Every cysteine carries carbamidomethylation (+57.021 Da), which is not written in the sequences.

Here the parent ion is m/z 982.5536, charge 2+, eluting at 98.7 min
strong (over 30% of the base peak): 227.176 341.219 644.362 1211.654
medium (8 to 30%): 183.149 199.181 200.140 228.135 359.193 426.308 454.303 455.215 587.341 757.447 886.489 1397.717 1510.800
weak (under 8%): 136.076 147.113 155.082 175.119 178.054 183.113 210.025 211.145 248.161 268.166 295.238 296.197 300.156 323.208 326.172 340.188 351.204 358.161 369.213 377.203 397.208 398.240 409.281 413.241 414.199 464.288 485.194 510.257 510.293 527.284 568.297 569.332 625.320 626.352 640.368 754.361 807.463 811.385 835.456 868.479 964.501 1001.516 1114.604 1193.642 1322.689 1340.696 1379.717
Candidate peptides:
1. IINIIGEPIDELGPIETK (very high)
PTMs: none
Explained intensity: 88%
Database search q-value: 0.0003
Order not fixed by the main ion series: P14-I15
Interpreted peaks:
147.11,y1+
248.16,y2+
377.20,y3+
587.34,y5+
644.36,y6+
757.45,y7+
886.49,y8+
1001.52,y9+
1114.60,y10+
1211.65,y11+
1340.70,y12+
1397.72,y13+
1510.80,y14+
227.18,b2+
341.22,b3+
454.30,b4+
359.19,y3-H2O+
569.33,y5-H2O+
626.35,y6-H2O+
868.48,y8-H2O+
1193.64,y11-H2O+
1322.69,y12-H2O+
1379.72,y13-H2O+
323.21,b3-H2O+
199.18,a2+
426.31,a4+
155.08,int. GP
183.15,int. PI-CO
200.14,int. IN-CO
211.15,int. PI
228.14,int. IN
268.17,int. LGP
300.16,int. IGE
326.17,int. PID
340.19,int. EPI
358.16,int. IDE
397.21,int. IGEP
398.24,int. NIIG
413.24,int. IIGE
455.22,int. EPID
568.30,int. PIDEL
625.32,int. PIDELG

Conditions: Experimental condition: organism: Montipora capitata; material: coral tissue and skeletal matrix. enzyme=trypsin. Mass spectrometer Q Exactive, fragmentation HCD.